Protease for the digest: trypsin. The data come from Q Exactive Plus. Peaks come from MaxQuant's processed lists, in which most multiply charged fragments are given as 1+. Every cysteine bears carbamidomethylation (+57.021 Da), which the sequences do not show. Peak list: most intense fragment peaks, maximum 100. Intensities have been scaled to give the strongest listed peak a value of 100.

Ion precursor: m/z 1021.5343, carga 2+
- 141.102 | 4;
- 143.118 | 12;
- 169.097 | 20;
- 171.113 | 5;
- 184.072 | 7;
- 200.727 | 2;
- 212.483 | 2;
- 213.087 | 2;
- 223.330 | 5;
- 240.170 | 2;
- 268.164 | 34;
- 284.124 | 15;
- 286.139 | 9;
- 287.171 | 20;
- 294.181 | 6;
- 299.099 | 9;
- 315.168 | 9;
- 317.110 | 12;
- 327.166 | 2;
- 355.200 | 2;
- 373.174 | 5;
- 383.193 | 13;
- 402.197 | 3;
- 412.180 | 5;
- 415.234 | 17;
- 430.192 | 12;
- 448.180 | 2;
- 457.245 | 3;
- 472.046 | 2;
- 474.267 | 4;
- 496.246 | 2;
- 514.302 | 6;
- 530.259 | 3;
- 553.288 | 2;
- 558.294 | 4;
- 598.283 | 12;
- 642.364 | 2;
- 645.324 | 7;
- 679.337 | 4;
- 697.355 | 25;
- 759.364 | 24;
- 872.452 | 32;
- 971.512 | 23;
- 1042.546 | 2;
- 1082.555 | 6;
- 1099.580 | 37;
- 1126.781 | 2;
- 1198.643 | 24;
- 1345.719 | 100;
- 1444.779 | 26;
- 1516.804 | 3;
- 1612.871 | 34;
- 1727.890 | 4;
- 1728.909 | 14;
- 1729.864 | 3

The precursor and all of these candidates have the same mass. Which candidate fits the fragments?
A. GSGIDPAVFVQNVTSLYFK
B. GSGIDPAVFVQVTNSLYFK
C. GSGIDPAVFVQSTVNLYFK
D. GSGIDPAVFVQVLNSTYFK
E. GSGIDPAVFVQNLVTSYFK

The answer is D. b and y ions matched to peaks: 13 for A, 14 for B, 13 for C, 17 for D and 14 for E.

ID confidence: very high
Assignments: 1345.72 = y11, 1099.58 = y9, 268.16 = int PAV, 1612.87 = y14, 872.45 = y7, 1444.78 = y12, 697.36 = b8, 759.36 = y6, 1198.64 = y10, 971.51 = y8, 169.10 = int PA, 287.17 = a4, 415.23 = int PAVF, 284.12 = int DPA, 383.19 = int GIDP, 430.19 = b5, 143.12 = int GI-CO, 598.28 = b7, 286.14 = int GID, 315.17 = b4, 645.32 = y5, 184.07 = b3-H2O, 294.18 = y2, 514.30 = int PAVFV, 1082.56 = y9-NH3, 412.18 = b5-H2O, 171.11 = int GI, 373.17 = int SGID, 558.29 = y4, 474.27 = int VFVQ, 1727.89 = y15, 679.34 = b8-H2O, 141.10 = int PA-CO, 457.25 = y3, 402.20 = a5, 642.36 = int PAVFVQ, 213.09 = int DP